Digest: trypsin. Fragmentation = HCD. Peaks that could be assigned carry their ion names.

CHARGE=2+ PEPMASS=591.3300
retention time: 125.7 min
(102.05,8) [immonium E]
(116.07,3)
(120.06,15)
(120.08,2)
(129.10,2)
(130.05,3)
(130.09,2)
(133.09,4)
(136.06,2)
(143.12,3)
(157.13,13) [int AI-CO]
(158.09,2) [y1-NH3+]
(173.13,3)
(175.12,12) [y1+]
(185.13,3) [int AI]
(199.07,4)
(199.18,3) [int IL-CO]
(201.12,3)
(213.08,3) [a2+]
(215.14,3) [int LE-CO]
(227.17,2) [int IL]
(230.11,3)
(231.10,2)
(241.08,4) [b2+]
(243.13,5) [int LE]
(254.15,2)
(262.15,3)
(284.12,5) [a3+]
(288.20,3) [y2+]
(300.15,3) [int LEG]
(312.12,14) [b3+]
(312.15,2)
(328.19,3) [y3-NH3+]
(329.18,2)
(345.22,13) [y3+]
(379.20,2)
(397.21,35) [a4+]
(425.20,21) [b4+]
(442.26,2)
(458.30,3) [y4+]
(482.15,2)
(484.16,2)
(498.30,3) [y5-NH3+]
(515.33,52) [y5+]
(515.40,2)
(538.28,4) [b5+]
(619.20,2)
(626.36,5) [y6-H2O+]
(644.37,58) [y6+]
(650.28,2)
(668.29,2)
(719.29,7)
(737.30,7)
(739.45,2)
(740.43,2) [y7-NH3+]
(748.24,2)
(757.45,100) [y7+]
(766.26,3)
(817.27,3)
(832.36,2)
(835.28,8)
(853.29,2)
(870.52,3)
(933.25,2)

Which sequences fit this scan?
1. (pyro)-QEAILEGLGIR (99%)

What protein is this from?
Endoribonuclease YbeY (ybeY, A0ABX6J3N2), residues 153 to 163.

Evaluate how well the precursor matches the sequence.
Theory gives m/z 591.3299; the error is then +0.2 ppm.

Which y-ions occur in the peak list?
y1, y2, y3, y4, y5, y6 and y7.

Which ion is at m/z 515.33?
The peak at m/z 515.33 is the ion y5+, which here means the last 5 residues (GLGIR), charge 1+.